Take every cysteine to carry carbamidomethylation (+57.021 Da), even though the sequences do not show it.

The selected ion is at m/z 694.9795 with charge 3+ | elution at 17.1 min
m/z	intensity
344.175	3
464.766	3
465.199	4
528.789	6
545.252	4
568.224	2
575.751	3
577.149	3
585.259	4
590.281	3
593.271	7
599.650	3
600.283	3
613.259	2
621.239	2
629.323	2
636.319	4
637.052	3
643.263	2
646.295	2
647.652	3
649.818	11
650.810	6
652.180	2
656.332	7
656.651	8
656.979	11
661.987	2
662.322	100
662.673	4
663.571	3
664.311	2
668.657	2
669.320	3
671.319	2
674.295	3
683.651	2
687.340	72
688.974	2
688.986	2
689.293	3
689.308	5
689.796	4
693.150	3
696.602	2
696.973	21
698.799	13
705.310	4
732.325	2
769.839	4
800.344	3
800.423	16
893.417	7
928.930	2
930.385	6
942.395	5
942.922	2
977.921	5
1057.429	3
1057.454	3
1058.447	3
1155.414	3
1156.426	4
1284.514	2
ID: KATEDEGS[+79.9663]EQKIPEATNR [firm]
Modified residues: phosphorylation on S8; Molecular formula: C81H136N25O37P; Precursor mass error: -4.8 ppm; Bonds covered: 9 of 17; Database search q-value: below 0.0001; Protein: Antithrombin-III (SERPINC1, P01008); Protein's organism: Homo sapiens; Precursor neutral mass: 2081.917 Da; Order taken from the database: T3-D5, G7-E9, E14-R18
Fragment assignments:
- y6²⁺, 344.175
- y8²⁺, 464.766
- b9-H3PO4²⁺, 465.199
- y9²⁺, 528.789
- b5, 545.252
- y5, 590.281
- b11-H3PO4²⁺, 593.271
- b12-H3PO4²⁺, 649.818
- y12-H3PO4²⁺, 656.332
- p-H3PO4³⁺, 662.322
- y6-H2O, 669.320
- b6, 674.295
- y6, 687.340
- p-H2O³⁺, 688.974
- p-NH3³⁺, 689.308
- b12-H2O²⁺, 689.796
- b12²⁺, 698.799
- y12²⁺, 705.310
- y13²⁺, 769.839
- b8-H3PO4, 800.344
- y7, 800.423
- y16-H3PO4²⁺, 893.417
- y17-H3PO4²⁺, 928.930
- y16²⁺, 942.395
- y17²⁺, 977.921
- b10-H3PO4, 1057.454
- b10, 1155.414
- b10 M+1, 1156.426

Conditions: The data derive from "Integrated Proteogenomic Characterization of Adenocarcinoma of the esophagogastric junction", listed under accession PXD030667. organism=Homo sapiens. The protease here was trypsin. Which instrument? autoflex.